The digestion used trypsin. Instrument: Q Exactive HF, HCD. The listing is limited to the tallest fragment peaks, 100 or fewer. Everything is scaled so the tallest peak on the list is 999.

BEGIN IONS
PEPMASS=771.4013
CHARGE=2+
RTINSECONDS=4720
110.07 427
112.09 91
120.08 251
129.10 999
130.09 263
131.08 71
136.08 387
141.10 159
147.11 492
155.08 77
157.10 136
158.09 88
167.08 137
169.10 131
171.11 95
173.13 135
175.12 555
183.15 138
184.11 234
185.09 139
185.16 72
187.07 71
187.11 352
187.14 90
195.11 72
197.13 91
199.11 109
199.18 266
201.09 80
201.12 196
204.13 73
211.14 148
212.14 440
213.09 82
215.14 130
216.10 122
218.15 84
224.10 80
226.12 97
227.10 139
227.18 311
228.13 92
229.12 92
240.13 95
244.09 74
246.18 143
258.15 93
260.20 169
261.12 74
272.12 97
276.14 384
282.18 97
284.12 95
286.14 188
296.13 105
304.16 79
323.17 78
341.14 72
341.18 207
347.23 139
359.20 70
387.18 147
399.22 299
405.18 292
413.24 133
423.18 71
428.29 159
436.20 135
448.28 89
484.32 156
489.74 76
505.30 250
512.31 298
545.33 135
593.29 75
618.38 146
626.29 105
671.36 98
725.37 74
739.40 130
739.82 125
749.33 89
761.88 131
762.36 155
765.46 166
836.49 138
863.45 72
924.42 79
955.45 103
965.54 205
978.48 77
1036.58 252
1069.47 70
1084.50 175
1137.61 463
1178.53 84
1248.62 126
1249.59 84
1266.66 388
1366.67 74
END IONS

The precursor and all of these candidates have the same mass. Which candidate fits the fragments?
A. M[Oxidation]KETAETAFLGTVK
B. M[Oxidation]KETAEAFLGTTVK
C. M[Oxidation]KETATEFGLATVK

The answer is B.

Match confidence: 0.99
Peak labels: [(147.11, "y1"), (246.18, "y2"), (347.23, "y3"), (448.28, "y4"), (505.30, "y5"), (618.38, "y6"), (765.46, "y7"), (836.49, "y8"), (965.54, "y9"), (1036.58, "y10"), (1137.61, "y11"), (1266.66, "y12"), (276.14, "b2"), (405.18, "b3"), (924.42, "b8"), (129.10, "y1-18"), (130.09, "y1-17"), (1248.62, "y12-18"), (212.14, "b2-64"), (341.18, "b3-64"), (1178.53, "b11-17"), (739.40, "prec-64^2"), (272.12, "int AEA"), (120.08, "immonium F")]